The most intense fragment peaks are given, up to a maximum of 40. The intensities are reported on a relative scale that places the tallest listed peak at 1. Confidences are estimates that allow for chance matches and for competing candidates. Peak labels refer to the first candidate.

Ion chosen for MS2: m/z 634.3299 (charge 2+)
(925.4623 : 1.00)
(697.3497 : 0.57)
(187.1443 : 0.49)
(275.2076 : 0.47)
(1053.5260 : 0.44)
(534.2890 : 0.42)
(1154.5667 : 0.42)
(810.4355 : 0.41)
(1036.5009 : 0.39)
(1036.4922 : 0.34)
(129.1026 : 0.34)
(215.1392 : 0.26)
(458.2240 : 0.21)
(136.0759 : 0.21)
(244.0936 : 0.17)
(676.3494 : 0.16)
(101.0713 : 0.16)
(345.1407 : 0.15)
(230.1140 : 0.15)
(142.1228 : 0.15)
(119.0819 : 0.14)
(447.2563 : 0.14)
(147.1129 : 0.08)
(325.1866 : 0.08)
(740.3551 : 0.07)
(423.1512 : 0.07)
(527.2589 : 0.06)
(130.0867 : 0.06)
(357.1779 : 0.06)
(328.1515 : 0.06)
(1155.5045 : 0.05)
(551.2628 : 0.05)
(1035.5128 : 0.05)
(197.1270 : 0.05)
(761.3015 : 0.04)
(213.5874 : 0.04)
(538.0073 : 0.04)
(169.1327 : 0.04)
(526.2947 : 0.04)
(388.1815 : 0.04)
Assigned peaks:
147.1129	y1 +K
275.2076	y2 +K
447.2563	y4 +GD
534.2890	y5 +S
697.3497	y6 +Y
810.4355	y7 +L
925.4623	y8 +D
1053.5260	y9 +Q
527.2589	y9^2
1154.5667	y10 +T
215.1392	b2 +LT
458.2240	b4 +QD
129.1026	y1-18
130.0867	y1-17
1035.5128	y9-18
1036.4922	y9-17
197.1270	b2-18
325.1866	b3-18
187.1443	a2
230.1140	int TQ
244.0936	int QD
345.1407	int TQD
357.1779	int QDL
388.1815	int SGDK
423.1512	int YSGD
101.0713	immonium Q
136.0759	immonium Y
Best candidate: LTQDLYSGDKK (confidence 0.99)
Modifications: none | Molecular formula: C55H90N14O20 | Precursor error: -0.3 ppm | Share of listed intensity explained: 84% | Observed mass: 1266.645 Da | Order not fixed by the main ion series: G8-D9

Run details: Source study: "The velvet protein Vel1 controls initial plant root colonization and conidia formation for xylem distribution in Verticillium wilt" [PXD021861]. Sample: Verticillium dahliae JR2. The sample: strain: JR2; material: mycelium; medium: potato dextrose medium; time: 72 h growth; extract: GFP-Trap affinity pull-down. The protein sample was treated with trypsin for digestion. The measurements were made on Q Exactive HF. The software merged each recognised isotope cluster into one peak at charge 1.